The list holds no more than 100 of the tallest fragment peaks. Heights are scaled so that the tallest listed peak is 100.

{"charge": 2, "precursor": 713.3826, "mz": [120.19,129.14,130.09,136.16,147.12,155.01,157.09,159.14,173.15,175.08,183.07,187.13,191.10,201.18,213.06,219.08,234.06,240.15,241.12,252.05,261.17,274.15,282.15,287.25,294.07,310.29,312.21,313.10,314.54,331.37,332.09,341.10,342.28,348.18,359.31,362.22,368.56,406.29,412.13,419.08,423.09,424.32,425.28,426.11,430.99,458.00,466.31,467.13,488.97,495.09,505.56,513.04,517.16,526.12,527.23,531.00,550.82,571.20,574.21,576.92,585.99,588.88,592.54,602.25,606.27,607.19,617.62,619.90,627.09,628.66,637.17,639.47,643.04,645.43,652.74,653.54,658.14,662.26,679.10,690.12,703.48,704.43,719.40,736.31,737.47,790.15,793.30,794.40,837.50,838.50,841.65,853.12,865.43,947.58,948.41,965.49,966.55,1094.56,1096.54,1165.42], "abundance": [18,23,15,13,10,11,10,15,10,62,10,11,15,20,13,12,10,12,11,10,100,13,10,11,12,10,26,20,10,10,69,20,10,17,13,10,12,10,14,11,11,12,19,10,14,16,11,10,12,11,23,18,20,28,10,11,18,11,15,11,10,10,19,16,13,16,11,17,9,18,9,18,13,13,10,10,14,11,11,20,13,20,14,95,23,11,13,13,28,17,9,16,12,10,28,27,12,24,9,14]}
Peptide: [Acetyl]-AFAEQTPLTLHR (very strong, 99%)
Modifications: acetylation on the N-terminus
Intensity explained: 38%
Bonds covered: 10 of 11
Neutral mass: 1424.751 Da
Order taken from the database: A1-F2
Annotation:
261.17	b2
736.31	y6
332.09	b3
175.08	y1
837.50	y7
526.12	y4
965.49	y8
312.21	y2
1094.56	y9
737.47	y6 M+1
704.43	precursor-H2O 2+
425.28	y3
639.47	y5
120.19	imm(F)
838.50	y7 M+1
1165.42	y10
966.55	y8 M+1
571.20	b5-H2O
157.09	y1-H2O
527.23	y4 M+1
1096.54	b10-H2O

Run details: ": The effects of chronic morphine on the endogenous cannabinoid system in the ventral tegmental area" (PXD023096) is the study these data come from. Sample organism: Rattus norvegicus. Sample details: strain: Sprague Dawley; material: ventral tegmental area tissue; extract: RIPA lysate, SDS-PAGE in-gel trypsin digest. Tandem mass spectra were obtained on Orbitrap Fusion Lumos. Low-resolution MS/MS; allow 0.5 m/z on fragment masses.